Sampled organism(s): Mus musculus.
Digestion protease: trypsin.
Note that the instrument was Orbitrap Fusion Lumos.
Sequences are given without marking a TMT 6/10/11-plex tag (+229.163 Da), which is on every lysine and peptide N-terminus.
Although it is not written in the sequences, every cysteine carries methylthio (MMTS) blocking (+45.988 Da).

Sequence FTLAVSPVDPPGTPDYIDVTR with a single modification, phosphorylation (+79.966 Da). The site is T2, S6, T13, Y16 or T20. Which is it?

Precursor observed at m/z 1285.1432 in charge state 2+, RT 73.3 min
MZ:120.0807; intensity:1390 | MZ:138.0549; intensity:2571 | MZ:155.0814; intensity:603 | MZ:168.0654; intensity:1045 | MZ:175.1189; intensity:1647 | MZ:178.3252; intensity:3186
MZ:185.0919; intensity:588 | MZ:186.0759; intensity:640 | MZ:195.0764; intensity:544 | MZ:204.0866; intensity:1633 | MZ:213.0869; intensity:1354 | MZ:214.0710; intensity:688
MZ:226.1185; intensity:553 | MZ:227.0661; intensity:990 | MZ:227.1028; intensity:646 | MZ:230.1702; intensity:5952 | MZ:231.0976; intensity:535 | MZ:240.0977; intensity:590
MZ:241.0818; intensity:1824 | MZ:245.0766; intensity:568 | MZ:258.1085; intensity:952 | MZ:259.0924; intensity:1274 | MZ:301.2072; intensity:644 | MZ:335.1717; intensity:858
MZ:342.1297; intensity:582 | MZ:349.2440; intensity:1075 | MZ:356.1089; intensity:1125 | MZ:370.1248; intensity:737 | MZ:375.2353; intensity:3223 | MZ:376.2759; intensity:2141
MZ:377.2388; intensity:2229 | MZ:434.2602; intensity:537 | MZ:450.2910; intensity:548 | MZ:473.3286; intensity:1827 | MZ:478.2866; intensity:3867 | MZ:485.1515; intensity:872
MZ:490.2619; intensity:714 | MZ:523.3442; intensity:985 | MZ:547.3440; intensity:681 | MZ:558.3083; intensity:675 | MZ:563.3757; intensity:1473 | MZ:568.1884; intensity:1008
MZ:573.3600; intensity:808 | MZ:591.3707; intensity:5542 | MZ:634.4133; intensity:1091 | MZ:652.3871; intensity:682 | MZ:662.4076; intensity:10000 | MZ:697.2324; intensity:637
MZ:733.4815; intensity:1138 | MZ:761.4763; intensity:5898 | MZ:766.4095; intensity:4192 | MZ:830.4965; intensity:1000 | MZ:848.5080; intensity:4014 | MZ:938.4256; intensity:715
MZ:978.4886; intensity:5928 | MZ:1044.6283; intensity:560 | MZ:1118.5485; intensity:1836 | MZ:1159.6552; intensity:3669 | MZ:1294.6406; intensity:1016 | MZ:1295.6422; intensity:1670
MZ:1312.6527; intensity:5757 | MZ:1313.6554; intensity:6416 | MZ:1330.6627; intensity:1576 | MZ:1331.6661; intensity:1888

The peptide is FTLAVSPVDPPGT[Phospho]PDYIDVTR; the site is T13. With the modification on T13 there is a fit to y6 at 766.4095 and y8 at 978.4886; with it on Y16 there is not. Judged by b6 at 848.5080, b8 at 1044.6283 and b9 at 1159.6552, the fit is to T13 and not to S6. Ion evidence (y3 at 375.2353, y6 at 766.4095 and y8 at 978.4886) fits T13, not T20.

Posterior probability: 0.99
Peak annotations: 120.08 = F immonium, 155.08 = internal PG, 175.12 = y1, 185.09 = internal SP, 213.09 = internal DP, 230.17 = cleaved tag, 349.24 = a1, 375.24 = y3, 377.24 = b1, 450.29 = a2, 478.29 = b2, 490.26 = y4, 563.38 = a3, 573.36 = b3-H2O, 591.37 = b3, 634.41 = a4, 662.41 = b4, 733.48 = a5, 761.48 = b5, 766.41 = y6, 830.50 = b6-H2O, 848.51 = b6, 978.49 = y8, 1044.63 = b8, 1118.55 = y10-H3PO4, 1159.66 = b9, 1312.65 = y12-H3PO4, 1313.66 = y12-H3PO4 iso1